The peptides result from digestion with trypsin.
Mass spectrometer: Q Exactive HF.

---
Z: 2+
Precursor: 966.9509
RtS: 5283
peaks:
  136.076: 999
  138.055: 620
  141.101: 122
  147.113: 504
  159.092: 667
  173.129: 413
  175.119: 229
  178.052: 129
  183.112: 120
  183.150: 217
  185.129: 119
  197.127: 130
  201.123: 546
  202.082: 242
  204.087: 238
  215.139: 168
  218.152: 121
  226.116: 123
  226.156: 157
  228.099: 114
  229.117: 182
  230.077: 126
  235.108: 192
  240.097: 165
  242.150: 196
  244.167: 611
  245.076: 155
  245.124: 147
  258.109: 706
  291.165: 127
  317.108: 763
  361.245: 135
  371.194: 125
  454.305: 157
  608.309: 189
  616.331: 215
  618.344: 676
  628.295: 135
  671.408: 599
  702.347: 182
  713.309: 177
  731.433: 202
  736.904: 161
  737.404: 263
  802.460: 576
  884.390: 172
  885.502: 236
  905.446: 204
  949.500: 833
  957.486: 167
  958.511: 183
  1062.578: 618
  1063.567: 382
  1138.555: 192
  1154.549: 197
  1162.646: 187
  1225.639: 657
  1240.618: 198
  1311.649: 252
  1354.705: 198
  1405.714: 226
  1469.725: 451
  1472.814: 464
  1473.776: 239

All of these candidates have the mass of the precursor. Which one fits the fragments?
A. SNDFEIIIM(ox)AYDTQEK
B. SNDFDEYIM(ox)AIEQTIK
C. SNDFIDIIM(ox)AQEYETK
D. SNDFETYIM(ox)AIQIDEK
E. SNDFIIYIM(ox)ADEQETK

SNDFDEYIM(ox)AIEQTIK, labeled B.

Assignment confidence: 0.99
Peak annotations: 136.08 Y immonium | 147.11 y1 | 202.08 b2 | 317.11 b3 | 361.25 y3 | 371.19 IEQ internal | 618.34 y5 | 731.43 y6 | 802.46 y7 | 885.50 y8-64 | 949.50 y8 | 1062.58 y9 | 1225.64 y10 | 1354.71 y11 | 1405.71 y12-64 | 1469.73 y12